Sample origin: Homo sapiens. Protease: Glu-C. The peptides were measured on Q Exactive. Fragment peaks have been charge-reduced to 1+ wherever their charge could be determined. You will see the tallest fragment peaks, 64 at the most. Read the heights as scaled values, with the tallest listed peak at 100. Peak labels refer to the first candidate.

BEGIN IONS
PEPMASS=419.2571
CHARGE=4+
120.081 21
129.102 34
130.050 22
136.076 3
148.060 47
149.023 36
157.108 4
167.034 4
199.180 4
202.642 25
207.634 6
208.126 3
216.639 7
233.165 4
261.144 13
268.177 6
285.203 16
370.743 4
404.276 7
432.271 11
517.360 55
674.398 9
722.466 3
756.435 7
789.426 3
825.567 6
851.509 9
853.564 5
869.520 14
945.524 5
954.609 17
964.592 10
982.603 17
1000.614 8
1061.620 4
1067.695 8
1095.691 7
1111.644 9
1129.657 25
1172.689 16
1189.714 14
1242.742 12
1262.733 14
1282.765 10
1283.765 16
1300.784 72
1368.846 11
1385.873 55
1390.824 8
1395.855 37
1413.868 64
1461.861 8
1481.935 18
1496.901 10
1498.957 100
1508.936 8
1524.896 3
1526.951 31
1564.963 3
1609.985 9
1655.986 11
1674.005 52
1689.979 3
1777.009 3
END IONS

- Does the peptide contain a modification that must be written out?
  No modifications to list.

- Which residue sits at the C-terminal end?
  Glutamate, i.e. E.

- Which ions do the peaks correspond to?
  148.060 -> y1, 261.144 -> y2, 1000.614 -> y8, 1129.657 -> y9, 1242.742 -> y10, 285.203 -> b2, 432.271 -> b3, 216.639 -> b3++, 674.398 -> b5, 789.426 -> b6, 945.524 -> b7, 1172.689 -> b9, 1300.784 -> b10, 1413.868 -> b11, 1526.951 -> b12, 130.050 -> y1-H2O, 982.603 -> y8-H2O, 1111.644 -> y9-H2O, 268.177 -> b2-NH3, 207.634 -> b3-H2O++, 208.126 -> b3-NH3++, 1282.765 -> b10-H2O, 1283.765 -> b10-NH3, 1395.855 -> b11-H2O, 1508.936 -> b12-H2O, 404.276 -> a3, 1385.873 -> a11, 1498.957 -> a12, 1674.005 -> parent, 120.081 -> Imm-F

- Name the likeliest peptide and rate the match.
  RKFIEDRVKKIIE - 0.99

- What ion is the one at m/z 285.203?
  Peak m/z 285.203 -> b2: the first 2 residues (RK), charge 1+.

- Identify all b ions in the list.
  b2, b3, b5, b6, b7, b9, b10, b11 and b12.